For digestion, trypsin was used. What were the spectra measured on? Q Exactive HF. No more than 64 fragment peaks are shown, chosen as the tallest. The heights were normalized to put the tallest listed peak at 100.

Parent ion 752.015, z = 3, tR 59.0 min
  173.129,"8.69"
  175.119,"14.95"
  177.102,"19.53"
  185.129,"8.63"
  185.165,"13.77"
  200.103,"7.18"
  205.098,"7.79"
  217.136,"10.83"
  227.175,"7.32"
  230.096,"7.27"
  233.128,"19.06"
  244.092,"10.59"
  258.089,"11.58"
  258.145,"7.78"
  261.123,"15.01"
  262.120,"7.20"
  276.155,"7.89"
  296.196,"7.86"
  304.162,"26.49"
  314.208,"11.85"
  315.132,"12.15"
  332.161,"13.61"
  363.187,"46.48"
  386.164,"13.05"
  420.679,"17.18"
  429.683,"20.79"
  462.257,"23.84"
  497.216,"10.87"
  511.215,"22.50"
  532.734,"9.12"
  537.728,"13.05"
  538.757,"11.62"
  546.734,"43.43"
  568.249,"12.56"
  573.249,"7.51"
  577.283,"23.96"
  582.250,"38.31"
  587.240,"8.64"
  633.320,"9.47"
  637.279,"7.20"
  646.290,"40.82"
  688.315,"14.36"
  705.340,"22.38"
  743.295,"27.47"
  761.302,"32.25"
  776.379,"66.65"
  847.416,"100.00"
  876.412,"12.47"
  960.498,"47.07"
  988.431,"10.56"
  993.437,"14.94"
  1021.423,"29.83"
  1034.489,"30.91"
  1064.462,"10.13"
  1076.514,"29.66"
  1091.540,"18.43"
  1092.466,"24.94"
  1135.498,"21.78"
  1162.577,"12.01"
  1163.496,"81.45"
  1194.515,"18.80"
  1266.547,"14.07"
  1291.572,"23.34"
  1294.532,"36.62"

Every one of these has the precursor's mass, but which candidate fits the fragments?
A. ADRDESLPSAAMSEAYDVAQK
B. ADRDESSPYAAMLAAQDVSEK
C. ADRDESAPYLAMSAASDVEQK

ADRDESSPYAAMLAAQDVSEK, listed as B. Matched ions (b and y): 2 for A, 21 for B and 5 for C.

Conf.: 0.99
Peak labels:
| m/z | ion |
|---|---|
| 276.155 | y2 |
| 363.187 | y3 |
| 462.257 | y4 |
| 577.283 | y5 |
| 705.340 | y6 |
| 776.379 | y7 |
| 847.416 | y8 |
| 960.498 | y9 |
| 1091.540 | y10 |
| 1162.577 | y11 |
| 1034.489 | y19++ |
| 587.240 | b5 |
| 761.302 | b7 |
| 429.683 | b8++ |
| 1021.423 | b9 |
| 511.215 | b9++ |
| 1092.466 | b10 |
| 546.734 | b10++ |
| 1163.496 | b11 |
| 582.250 | b11++ |
| 1294.532 | b12 |
| 258.145 | y2-H2O |
| 688.315 | y6-NH3 |
| 743.295 | b7-H2O |
| 420.679 | b8-H2O++ |
| 537.728 | b10-H2O++ |
| 573.249 | b11-H2O++ |
| 1064.462 | a10 |
| 1135.498 | a11 |
| 1266.547 | a12 |
| 185.129 | int(LA) |
| 200.103 | int(AQ) |
| 233.128 | int(PY-CO) |
| 244.092 | int(QD) |
| 261.123 | int(PY) |
| 315.132 | int(AQD) |
| 332.161 | int(PYA) |
| 386.164 | int(AAQD) |